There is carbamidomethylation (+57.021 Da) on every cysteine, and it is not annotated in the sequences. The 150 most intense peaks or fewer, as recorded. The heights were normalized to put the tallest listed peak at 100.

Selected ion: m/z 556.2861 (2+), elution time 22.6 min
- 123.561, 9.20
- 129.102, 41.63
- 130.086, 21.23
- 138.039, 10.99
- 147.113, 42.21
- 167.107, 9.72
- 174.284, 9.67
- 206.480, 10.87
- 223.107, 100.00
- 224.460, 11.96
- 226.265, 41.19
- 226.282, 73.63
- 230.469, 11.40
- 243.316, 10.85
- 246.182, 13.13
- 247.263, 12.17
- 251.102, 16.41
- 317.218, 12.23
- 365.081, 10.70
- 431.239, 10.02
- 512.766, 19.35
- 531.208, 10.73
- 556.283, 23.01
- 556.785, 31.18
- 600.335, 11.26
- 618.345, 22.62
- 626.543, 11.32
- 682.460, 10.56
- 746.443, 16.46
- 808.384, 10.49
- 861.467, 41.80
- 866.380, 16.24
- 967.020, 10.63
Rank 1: SYDKTEAAVK (99%)
Molecular formula: C48H78N12O18
Calculated monoisotopic mass: 1110.5557 Da
Error: +1.7 ppm
Backbone bonds with an ion: 7 of 9
Measured neutral mass: 1110.558 Da
What each peak is: 147.113 [y1+], 246.182 [y2+], 317.218 [y3+], 618.345 [y6+], 746.443 [y7+], 861.467 [y8+], 431.239 [y8++], 512.766 [y9++], 251.102 [b2+], 866.380 [b8+], 129.102 [y1-H2O+], 130.086 [y1-NH3+], 600.335 [y6-H2O+], 223.107 [a2+], 556.283 [prec++], 556.785 [prec++ M+1]

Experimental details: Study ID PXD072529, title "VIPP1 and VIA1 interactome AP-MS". Species in the dataset: Synechocystis sp. PCC 6803 and Chlamydomonas reinhardtii. Recorded for this sample: extract: co-immunoprecipitation eluate, in-gel trypsin digest. Protease for the digest: trypsin. Peptides were fragmented with HCD.